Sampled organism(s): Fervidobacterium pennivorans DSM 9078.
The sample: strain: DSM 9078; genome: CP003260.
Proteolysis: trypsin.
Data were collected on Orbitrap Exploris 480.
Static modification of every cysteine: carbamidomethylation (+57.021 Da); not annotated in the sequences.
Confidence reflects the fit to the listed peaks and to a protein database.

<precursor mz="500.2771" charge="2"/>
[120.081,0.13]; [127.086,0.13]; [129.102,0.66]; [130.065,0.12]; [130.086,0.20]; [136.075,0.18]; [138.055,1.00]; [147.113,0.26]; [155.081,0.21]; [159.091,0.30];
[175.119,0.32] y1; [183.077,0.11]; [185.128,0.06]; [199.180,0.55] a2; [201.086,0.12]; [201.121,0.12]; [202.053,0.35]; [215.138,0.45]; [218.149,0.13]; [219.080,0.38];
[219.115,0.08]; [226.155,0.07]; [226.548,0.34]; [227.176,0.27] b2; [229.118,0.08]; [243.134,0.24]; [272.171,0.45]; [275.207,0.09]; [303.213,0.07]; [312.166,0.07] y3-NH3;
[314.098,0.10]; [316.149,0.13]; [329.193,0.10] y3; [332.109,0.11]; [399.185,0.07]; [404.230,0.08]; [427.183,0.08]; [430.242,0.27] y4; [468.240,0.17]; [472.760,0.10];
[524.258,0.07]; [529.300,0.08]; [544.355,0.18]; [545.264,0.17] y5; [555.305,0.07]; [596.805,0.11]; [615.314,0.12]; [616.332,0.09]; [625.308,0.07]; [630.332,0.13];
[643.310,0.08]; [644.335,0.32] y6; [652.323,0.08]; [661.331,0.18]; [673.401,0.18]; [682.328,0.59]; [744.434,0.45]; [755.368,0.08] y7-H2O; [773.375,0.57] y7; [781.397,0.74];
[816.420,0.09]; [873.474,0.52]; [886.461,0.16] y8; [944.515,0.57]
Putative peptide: ILEVDTPGR
Probability: 0.99
Modifications: none; Elemental formula: C43H74N12O15; Precursor mass error: -0.0 ppm; Explained intensity: 20%; Bonds covered: 7 of 8; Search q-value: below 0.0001; Protein's organism: Fervidobacterium pennivorans; Specificity: one end was not made by the enzyme; Order not shown by the fragments: P7-G8